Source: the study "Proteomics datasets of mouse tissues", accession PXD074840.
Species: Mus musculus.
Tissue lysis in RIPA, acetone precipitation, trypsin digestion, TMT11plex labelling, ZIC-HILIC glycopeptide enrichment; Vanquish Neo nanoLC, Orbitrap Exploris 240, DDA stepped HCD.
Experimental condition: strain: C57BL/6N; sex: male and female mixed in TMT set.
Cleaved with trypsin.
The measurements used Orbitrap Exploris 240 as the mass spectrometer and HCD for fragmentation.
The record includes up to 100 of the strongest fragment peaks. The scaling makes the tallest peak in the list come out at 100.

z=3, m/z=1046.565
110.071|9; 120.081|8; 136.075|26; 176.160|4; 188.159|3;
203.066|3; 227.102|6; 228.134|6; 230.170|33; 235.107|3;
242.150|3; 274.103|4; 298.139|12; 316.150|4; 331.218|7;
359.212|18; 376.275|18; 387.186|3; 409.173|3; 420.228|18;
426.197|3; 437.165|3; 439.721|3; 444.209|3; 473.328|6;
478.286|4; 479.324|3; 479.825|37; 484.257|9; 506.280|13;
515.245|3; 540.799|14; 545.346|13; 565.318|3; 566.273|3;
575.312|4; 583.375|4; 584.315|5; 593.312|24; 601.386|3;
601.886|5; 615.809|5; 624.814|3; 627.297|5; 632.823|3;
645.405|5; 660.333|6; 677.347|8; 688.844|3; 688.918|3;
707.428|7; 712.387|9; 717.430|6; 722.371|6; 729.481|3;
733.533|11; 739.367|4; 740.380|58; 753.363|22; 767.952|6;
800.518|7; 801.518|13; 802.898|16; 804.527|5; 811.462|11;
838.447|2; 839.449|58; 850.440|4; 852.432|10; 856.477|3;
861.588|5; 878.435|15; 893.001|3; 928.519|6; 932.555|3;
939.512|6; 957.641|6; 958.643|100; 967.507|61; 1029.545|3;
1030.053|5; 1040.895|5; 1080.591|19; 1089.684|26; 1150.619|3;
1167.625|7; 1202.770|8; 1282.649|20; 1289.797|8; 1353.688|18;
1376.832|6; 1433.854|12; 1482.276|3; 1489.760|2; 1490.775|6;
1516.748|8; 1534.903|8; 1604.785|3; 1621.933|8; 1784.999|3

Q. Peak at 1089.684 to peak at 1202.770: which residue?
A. The interval measures 113.086 and matches leucine or isoleucine (L/I), residue mass 113.084.

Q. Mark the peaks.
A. 958.64 -> y4 | 967.51 -> b6 | 839.45 -> b5 | 740.38 -> b4 | 479.83 -> y4^2 | 230.17 -> intact tag | 136.08 -> imm Y | 1089.68 -> y5 | 593.31 -> b3 | 1282.65 -> b9 | 1080.59 -> b7 | 1353.69 -> b10 | 359.21 -> b1 | 376.28 -> y1 | 506.28 -> b2 | 545.35 -> y5^2 | 298.14 -> internal LSD-H2O | 1433.85 -> y9 | 811.46 -> y11^2 | 733.53 -> y2 | 712.39 -> a4 | 120.08 -> imm F | 1621.93 -> y11 | 1289.80 -> y7 | 1516.75 -> b11 | 1534.90 -> y10 | 1202.77 -> y6 | 1167.63 -> b8 | 331.22 -> a1 | 1376.83 -> y8 | 722.37 -> b4-H2O | 717.43 -> y9^2 | 928.52 -> y13^2 | 767.95 -> y10^2 | 939.51 -> a6 | 228.13 -> internal VQ | 601.89 -> y6^2 | 645.41 -> y7^2 | 1040.90 -> p-NH3^3 | 1030.05 -> y15^2 isotope | 861.59 -> y3 | 274.10 -> internal SDA | 316.15 -> internal LSD | 478.29 -> a2 | 583.38 -> internal PQK(+229.16) | 893.00 -> y12^2 | 688.92 -> y8^2 | 1029.55 -> y15^2 | 242.15 -> internal QL | 235.11 -> internal FS | 203.07 -> internal SD | 444.21 -> internal QLSD | 409.17 -> internal YSTG | 387.19 -> internal LSDA | 565.32 -> a3 | 1785.00 -> y12 | 437.17 -> internal SDAY

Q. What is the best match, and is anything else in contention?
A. (+229.16)-EFSFVQLSDAYSTGSSLMPQK(+229.16)K(+229.16) (prob. 99%)

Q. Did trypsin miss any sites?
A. Missed sites: 1, after K21.

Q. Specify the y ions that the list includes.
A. y1, y2, y3, y4, y5, y6, y7, y8, y9, y10, y11, y12, y13 and y15.